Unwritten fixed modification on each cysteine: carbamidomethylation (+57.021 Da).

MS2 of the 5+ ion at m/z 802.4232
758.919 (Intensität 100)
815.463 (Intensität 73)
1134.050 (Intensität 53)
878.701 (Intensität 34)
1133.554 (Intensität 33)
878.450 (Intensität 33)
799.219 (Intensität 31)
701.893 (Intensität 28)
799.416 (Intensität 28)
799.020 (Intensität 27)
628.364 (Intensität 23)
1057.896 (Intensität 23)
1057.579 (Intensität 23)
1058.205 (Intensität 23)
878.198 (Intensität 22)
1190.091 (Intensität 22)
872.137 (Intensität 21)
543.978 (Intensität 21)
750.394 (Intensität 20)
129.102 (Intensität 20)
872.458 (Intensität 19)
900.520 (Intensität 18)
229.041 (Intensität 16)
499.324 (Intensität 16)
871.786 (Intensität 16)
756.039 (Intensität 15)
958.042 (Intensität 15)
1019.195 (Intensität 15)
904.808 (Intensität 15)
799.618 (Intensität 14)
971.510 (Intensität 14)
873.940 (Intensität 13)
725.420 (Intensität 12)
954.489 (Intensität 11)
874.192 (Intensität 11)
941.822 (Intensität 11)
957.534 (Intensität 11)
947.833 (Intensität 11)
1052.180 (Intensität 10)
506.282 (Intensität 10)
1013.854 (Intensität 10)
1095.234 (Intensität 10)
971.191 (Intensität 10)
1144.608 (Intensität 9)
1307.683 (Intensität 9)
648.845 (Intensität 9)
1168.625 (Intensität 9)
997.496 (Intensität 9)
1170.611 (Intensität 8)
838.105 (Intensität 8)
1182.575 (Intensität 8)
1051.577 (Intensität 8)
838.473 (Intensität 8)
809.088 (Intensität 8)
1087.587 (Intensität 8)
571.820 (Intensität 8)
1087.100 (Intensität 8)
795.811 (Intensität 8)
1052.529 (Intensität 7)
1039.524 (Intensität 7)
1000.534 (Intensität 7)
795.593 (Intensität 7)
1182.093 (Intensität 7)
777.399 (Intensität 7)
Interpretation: KKIEPELDGSAQVTSHDASTNGLINFIKQQREARVQ
Conf.: very strong, 99%
Alternative assignments: none found
Theoretical neutral mass: 4007.0825 Da; Mass error: -0.7 ppm; Bonds covered: 22 of 35; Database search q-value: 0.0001; Organism: Homo sapiens; Measured neutral mass: 4007.080 Da; Stretches of unproven order: I3-E4, P5-E6, L7-D8, G9-S10, K28-Q36
Explained peaks: y12^2+ (758.919), y13^2+ (815.463), b22^2+ iso1 (1134.050), b22^2+ (1133.554), prec-NH3^5+ iso1 (799.219), y11^2+ (701.893), prec-NH3^5+ iso2 (799.416), prec-NH3^5+ (799.020), y10^2+ (628.364), b23^2+ (1190.091), y13^3+ (543.978), b2^2+ (129.102), y15^2+ (900.520), b4 (499.324), y23^3+ (871.786), b22^3+ (756.039), y16^2+ iso1 (958.042), y28^3+ (1019.195), y24^3+ (904.808), prec-NH3^5+ iso3 (799.618), b6 (725.420), y16^2+ (957.534), y12^3+ (506.282), y30^3+ (1095.234), y26^3+ (971.191), y20^2+ (1144.608), b12^2+ (648.845), b11 (1168.625), b19^2+ (997.496), y32^3+ (1170.611), y22^3+ (838.105), y18^2+ (1051.577), y21^3+ (809.088), y9^2+ (571.820), y19^2+ (1087.100)

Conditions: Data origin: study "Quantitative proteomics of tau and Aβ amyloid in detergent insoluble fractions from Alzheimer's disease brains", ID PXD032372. Organism(s): Homo sapiens. Recorded for this sample: material: frontal cortex; clinical group: Alzheimer's disease. The digest was prepared with Lys-N. Acquisition details: instrument Orbitrap Eclipse, fragmentation HCD.